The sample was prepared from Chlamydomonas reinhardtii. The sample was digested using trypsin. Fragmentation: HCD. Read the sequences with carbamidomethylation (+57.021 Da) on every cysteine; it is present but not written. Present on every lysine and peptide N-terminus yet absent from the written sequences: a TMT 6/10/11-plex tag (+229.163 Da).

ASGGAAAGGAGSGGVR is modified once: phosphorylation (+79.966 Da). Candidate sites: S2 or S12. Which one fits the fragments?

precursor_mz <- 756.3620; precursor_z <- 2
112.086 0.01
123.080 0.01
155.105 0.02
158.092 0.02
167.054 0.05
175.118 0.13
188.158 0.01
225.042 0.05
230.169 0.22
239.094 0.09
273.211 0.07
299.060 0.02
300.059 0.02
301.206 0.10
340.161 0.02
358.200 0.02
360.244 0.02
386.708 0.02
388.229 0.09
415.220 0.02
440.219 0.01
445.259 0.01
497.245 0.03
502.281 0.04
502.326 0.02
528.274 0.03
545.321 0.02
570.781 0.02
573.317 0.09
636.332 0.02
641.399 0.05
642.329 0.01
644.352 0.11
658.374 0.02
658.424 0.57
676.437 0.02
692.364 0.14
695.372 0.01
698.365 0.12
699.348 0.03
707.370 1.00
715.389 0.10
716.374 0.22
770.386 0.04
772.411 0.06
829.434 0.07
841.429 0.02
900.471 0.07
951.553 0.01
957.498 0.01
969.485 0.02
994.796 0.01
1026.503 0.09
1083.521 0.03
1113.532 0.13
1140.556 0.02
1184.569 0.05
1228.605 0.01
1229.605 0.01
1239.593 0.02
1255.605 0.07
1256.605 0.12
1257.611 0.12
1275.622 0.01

Modification site S12, peptide ASGGAAAGGAGS[Phospho]GGVR. b5 at 573.317, b6 at 644.352 and b7 at 715.389 can be matched with the modification on S12, but not with it on S2.

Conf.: secure
Marked peaks: 112.086 imm(R-NH3), 158.092 y1-NH3, 175.118 y1, 230.169 intact tag, 273.211 a1, 301.206 b1, 360.244 a2, 388.229 y4, 445.259 b3, 502.281 b4, 545.321 a5, 573.317 b5, 642.329 y8-H3PO4, 644.352 b6, 699.348 y9-H3PO4, 707.370 p-H3PO4++, 715.389 b7, 770.386 y10-H3PO4, 772.411 b8, 829.434 b9, 841.429 y11-H3PO4, 900.471 b10, 957.498 b11, 969.485 y13-H3PO4, 1026.503 b12-H3PO4, 1113.532 y15-H3PO4, 1140.556 b14-H3PO4